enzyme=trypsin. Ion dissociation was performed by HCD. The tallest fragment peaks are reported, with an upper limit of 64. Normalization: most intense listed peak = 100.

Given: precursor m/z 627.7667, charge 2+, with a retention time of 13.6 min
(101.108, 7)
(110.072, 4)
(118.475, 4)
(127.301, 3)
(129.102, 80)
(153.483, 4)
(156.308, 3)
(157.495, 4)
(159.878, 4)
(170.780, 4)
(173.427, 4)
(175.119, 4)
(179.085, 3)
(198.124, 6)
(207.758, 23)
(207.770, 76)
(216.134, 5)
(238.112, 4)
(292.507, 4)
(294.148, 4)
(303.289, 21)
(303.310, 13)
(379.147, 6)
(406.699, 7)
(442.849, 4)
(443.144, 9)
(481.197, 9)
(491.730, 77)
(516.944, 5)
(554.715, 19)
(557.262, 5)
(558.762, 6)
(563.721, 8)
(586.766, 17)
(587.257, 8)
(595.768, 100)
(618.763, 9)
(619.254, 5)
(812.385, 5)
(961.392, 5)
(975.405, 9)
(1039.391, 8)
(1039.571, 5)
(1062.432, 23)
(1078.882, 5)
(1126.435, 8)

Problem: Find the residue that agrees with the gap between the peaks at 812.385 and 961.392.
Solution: Gap: 149.007 | Match: cysteine (C) with methylthio (MMTS) blocking | Residue mass: 148.997

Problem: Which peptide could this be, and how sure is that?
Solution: KSTQETHC(mmts)M(ox)K (99%)

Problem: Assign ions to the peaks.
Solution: 595.768 -> parent-CH4SO++ | 129.102 -> y1-H2O | 1062.432 -> y9-CH4SO | 554.715 -> b9++ | 618.763 -> parent-H2O++ | 975.405 -> y8-CH4SO | 481.197 -> b8++ | 443.144 -> y3 | 563.721 -> y9++ | 1039.391 -> y8 | 1126.435 -> y9 | 406.699 -> b7++ | 101.108 -> a1 | 379.147 -> y3-CH4SO | 198.124 -> b2-H2O | 216.134 -> b2 | 619.254 -> parent-NH3++ | 961.392 -> b8 | 812.385 -> b7 | 557.262 -> b5-NH3 | 294.148 -> y2 | 110.072 -> immonium H

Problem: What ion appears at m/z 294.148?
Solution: The peak at m/z 294.148 comes from y2, that is, the last 2 residues (MK), charge 1+.

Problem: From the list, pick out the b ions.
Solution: b2, b7, b8 and b9.

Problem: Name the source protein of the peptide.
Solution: E3 ubiquitin-protein ligase TRIM21 (Trim21, Q62191), residues 89 to 98.

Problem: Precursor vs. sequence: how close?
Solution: Calculated m/z: 627.7674; error: -1.1 ppm.